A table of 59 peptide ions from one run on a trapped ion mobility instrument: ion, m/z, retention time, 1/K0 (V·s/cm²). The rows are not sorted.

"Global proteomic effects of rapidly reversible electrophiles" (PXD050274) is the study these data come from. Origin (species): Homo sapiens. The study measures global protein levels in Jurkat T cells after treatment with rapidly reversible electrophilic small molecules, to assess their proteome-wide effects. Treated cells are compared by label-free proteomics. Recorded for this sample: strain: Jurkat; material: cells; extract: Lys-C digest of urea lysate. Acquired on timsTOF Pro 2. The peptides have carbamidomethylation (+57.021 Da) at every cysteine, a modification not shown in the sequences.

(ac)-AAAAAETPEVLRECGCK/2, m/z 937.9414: 30.2 min, 1/K0 1.179
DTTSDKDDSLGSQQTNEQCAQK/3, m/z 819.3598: 16.2 min, 1/K0 0.900
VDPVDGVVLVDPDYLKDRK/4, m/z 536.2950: 35.7 min, 1/K0 0.812
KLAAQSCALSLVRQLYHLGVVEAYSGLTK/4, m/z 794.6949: 48.0 min, 1/K0 1.024
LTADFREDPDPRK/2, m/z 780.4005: 21.3 min, 1/K0 1.016
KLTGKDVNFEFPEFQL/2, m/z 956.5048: 42.6 min, 1/K0 1.152
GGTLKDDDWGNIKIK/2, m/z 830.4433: 27.5 min, 1/K0 1.076
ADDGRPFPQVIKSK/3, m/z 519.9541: 23.1 min, 1/K0 0.846
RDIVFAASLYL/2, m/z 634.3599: 44.6 min, 1/K0 0.921
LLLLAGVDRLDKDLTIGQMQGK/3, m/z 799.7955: 41.8 min, 1/K0 1.034
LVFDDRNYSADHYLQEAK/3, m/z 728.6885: 30.4 min, 1/K0 0.984
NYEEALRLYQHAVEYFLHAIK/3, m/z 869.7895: 53.0 min, 1/K0 1.086
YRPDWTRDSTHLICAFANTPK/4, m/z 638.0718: 34.6 min, 1/K0 0.930
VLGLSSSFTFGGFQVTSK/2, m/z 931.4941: 45.2 min, 1/K0 1.133
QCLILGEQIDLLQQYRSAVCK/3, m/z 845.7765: 43.4 min, 1/K0 1.059
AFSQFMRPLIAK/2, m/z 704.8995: 34.9 min, 1/K0 1.029
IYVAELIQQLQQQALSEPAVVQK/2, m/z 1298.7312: 52.2 min, 1/K0 1.266
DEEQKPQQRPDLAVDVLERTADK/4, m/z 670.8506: 30.2 min, 1/K0 0.922
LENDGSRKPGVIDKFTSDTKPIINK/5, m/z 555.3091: 26.0 min, 1/K0 0.874
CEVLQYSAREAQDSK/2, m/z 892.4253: 22.4 min, 1/K0 1.101
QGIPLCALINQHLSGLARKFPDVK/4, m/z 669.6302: 41.8 min, 1/K0 0.934
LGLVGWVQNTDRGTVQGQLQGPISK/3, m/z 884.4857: 37.6 min, 1/K0 1.061
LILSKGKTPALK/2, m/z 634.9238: 21.3 min, 1/K0 0.999
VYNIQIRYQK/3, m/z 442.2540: 25.7 min, 1/K0 0.774
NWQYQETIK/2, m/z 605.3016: 26.5 min, 1/K0 0.910
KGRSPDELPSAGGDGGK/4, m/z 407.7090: 15.8 min, 1/K0 0.775
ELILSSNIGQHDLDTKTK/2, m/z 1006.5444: 27.7 min, 1/K0 1.192
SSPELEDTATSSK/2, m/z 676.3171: 18.8 min, 1/K0 0.937
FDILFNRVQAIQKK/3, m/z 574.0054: 32.4 min, 1/K0 0.850
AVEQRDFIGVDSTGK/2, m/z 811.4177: 24.7 min, 1/K0 1.065
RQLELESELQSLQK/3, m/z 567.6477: 33.0 min, 1/K0 0.848
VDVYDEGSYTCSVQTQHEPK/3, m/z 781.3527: 24.9 min, 1/K0 1.032
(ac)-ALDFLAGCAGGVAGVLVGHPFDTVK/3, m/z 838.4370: 56.4 min, 1/K0 1.109
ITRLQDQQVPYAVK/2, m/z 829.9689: 25.3 min, 1/K0 1.078
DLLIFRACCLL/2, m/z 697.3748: 50.0 min, 1/K0 0.980
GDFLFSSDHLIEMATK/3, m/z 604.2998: 41.6 min, 1/K0 0.853
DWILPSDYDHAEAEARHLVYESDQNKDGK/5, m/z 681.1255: 37.2 min, 1/K0 0.920
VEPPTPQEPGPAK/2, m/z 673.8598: 21.2 min, 1/K0 0.953
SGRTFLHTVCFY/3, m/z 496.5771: 33.1 min, 1/K0 0.749
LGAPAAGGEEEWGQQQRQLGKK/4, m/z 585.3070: 23.4 min, 1/K0 0.859
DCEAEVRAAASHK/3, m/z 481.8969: 17.9 min, 1/K0 0.761
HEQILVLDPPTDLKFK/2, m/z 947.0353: 35.8 min, 1/K0 1.186
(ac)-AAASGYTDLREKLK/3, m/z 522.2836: 28.3 min, 1/K0 0.775
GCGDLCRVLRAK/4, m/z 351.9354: 22.8 min, 1/K0 0.710
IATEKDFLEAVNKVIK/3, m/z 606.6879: 39.1 min, 1/K0 0.897
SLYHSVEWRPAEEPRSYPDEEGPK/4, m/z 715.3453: 26.5 min, 1/K0 0.954
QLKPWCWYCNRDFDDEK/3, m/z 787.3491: 32.8 min, 1/K0 0.980
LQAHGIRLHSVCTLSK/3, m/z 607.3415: 21.7 min, 1/K0 0.867
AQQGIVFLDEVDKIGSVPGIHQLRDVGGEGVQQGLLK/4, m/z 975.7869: 43.1 min, 1/K0 1.173
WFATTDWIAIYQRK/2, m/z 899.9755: 41.9 min, 1/K0 1.159
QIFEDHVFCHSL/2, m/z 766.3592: 33.0 min, 1/K0 1.027
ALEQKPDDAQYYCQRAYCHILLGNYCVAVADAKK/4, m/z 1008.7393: 33.0 min, 1/K0 1.130
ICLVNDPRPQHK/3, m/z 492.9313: 20.1 min, 1/K0 0.814
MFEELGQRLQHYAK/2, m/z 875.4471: 30.8 min, 1/K0 1.150
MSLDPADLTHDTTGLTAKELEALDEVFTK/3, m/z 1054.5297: 50.2 min, 1/K0 1.089
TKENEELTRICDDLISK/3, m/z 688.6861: 31.8 min, 1/K0 0.884
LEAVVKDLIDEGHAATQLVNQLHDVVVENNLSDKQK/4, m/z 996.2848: 48.2 min, 1/K0 1.191
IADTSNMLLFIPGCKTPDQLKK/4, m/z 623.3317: 36.8 min, 1/K0 0.889
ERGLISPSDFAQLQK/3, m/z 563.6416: 33.6 min, 1/K0 0.814